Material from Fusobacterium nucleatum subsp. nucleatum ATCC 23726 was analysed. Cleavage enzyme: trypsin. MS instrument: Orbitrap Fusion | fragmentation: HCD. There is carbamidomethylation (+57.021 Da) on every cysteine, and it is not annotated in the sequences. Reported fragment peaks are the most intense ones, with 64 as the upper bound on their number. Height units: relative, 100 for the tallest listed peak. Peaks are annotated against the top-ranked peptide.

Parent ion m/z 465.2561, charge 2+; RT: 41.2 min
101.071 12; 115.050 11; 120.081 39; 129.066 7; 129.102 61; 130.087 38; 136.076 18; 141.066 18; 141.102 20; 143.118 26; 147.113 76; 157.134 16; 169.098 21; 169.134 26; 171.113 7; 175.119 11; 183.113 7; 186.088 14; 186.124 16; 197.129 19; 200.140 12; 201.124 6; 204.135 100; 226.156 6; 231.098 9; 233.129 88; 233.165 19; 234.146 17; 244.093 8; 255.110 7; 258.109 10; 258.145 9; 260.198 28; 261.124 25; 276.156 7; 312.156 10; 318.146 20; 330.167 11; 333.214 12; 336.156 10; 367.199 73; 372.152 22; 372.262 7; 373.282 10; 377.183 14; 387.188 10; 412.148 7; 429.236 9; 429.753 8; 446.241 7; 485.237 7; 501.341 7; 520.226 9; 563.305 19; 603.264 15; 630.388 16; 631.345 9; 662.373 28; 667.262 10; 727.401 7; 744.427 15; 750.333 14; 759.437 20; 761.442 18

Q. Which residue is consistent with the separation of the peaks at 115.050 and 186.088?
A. Spacing 71.038 -> alanine (A), residue mass 71.037.

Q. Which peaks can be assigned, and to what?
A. 147.113 (y1), 260.198 (y2), 373.282 (y3), 501.341 (y4), 630.388 (y5), 744.427 (y6), 115.050 (b2), 186.088 (b3), 129.102 (y1-H2O), 130.087 (y1-NH3), 727.401 (y6-NH3), 412.148 (b5-NH3), 101.071 (imm(Q))

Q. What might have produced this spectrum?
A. GGANEQILK
ID confidence: 99%
Further peaks fit a co-eluting peptide: APVVTEVSK [z=2] - 169.098 (b2), 234.146 (y2), 333.214 (y3), 563.305 (y5), 662.373 (y6), 761.442 (y7)